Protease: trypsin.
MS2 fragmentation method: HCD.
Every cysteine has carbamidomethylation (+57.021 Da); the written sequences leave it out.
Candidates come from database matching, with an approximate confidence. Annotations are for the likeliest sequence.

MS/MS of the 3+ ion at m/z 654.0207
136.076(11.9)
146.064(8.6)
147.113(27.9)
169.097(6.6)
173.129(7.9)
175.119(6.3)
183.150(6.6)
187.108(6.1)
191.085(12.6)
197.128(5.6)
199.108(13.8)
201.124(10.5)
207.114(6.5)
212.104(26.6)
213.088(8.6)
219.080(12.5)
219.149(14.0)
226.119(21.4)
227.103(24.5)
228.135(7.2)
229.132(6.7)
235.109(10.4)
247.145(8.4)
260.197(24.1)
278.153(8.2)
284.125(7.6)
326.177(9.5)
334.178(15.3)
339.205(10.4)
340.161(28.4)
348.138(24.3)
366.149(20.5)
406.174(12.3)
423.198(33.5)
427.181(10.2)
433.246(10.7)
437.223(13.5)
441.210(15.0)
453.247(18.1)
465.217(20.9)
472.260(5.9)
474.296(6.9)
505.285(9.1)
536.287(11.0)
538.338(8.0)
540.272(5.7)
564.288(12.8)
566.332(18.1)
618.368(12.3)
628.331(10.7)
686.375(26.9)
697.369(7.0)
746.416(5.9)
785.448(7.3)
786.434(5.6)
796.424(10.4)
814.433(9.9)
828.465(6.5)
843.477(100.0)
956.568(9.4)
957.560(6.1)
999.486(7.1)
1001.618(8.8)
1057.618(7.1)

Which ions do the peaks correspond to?
147.11 -> y1; 191.09 -> a2; 219.08 -> b2; 278.15 -> y2; 334.18 -> SFV internal; 339.21 -> LPQ internal; 340.16 -> PNQ internal; 348.14 -> b3-H2O; 366.15 -> b3; 433.25 -> SFVV internal; 437.22 -> a4; 441.21 -> PNQT internal; 453.25 -> PQLN internal; 465.22 -> b4; 472.26 -> LNIM internal; 505.29 -> y4; 536.29 -> a5; 564.29 -> b5; 566.33 -> PQLNI internal; 618.37 -> y5; 697.37 -> PQLNIM internal; 746.42 -> y6; 843.48 -> y7; 956.57 -> y8; 1057.62 -> y9

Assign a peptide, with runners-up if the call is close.
MSFVVPNQTLPQLNIMK (prob. 99%)

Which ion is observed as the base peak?
That's y7 at m/z 843.477, in other words the last 7 residues (PQLNIMK), charge 1+.

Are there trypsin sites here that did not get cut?
No site was missed.

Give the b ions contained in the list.
b2, b3, b4 and b5.

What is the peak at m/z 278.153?
The peak at m/z 278.153 is assigned to y2, which represents the last 2 residues (MK), charge 1+.